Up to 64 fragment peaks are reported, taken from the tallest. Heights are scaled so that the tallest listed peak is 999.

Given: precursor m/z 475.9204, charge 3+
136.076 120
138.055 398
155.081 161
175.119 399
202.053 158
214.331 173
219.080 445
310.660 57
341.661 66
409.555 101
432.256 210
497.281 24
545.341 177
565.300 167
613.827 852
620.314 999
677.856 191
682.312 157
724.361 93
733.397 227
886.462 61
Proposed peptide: AGAPSRPEDIGVTR 99%
PTMs: none
Chemical formula: C59H100N20O21
Calculated monoisotopic mass: 1424.7372 Da
Mass error: +1.5 ppm
Share of listed intensity explained: 64%
Cleavages seen: 7 of 13
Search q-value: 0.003
Observed mass: 1424.739 Da
Residues whose order the peaks leave open: G2-A3, S5-R6, P7-D9, G11-T13
Labelled peaks:
y1 175.12
b7-NH3^2+ 310.66
y11^3+ 409.56
y4 432.26
y5 545.34
y10^2+ 565.30
y11^2+ 613.83
b7-NH3 620.31
y13^2+ 677.86
int PSRPED 682.31
y8 886.46

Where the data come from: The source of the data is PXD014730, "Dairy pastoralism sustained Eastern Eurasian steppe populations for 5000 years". Recorded for this sample: organism: Homo sapiens (ancient); material: dental calculus; extract: demineralized, SP3 protein extraction. Proteins were cut into peptides with trypsin. The instrument in this experiment was Q Exactive.